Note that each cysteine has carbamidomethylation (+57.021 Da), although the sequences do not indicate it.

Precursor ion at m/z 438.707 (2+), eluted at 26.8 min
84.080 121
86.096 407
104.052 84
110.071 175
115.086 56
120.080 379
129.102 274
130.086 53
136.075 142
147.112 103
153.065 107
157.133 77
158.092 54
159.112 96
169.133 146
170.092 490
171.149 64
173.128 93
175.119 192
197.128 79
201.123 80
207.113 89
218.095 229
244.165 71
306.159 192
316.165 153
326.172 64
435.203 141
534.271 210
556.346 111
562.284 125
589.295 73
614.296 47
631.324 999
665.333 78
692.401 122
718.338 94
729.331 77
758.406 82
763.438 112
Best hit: NMPVEMR, 0.99
PTMs: none; Intensity explained: 37%; Observed mass: 875.399 Da; Order taken from the database: N1-M2
Fragment assignments:
84.080 121 unknown
86.096 407 unknown
104.052 84 immonium M
110.071 175 unknown
115.086 56 unknown
120.080 379 unknown
129.102 274 unknown
130.086 53 unknown
136.075 142 unknown
147.112 103 unknown
153.065 107 unknown
157.133 77 unknown
158.092 54 y1-NH3
159.112 96 unknown
169.133 146 unknown
170.092 490 unknown
171.149 64 unknown
173.128 93 unknown
175.119 192 y1
197.128 79 unknown
201.123 80 unknown
207.113 89 unknown
218.095 229 a2
244.165 71 unknown
306.159 192 y2
316.165 153 y5 2+
326.172 64 internal PVE
435.203 141 y3
534.271 210 y4
556.346 111 unknown
562.284 125 unknown
589.295 73 unknown
614.296 47 y5-NH3
631.324 999 y5
665.333 78 unknown
692.401 122 unknown
718.338 94 unknown
729.331 77 unknown
758.406 82 unknown
763.438 112 unknown

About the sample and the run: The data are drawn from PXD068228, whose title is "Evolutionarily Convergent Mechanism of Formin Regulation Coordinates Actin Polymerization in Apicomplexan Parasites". Sample: Toxoplasma gondii ME49. Cleavage enzyme: trypsin. Tandem mass spectra were obtained on Orbitrap Eclipse.